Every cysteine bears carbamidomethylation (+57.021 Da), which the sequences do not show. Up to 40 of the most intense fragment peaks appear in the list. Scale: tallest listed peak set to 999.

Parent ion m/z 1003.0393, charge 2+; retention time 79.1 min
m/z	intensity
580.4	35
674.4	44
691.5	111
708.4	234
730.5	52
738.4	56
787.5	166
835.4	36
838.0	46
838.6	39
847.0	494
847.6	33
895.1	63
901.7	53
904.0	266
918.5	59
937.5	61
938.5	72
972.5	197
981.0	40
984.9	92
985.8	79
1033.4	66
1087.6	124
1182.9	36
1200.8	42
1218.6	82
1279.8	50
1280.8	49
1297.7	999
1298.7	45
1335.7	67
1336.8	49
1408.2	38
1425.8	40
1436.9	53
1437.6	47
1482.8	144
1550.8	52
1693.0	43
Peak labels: -
Candidate peptides: not identified

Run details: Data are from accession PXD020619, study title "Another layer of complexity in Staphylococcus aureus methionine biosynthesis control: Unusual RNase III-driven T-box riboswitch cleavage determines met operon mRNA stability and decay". The biological source of the sample is Staphylococcus aureus subsp. aureus str. Newman. Recorded for this sample: strain: Newman; material: cells; medium: chemically defined medium without methionine; treatment: methionine addition after methionine deprivation; dose: 10 mM methionine; time: 60 min after methionine addition; method: Orbitrap Elite, label-free. Proteins were subjected to digestion with trypsin. The data were collected using CID fragmentation. Fragment tolerance: 0.5 m/z.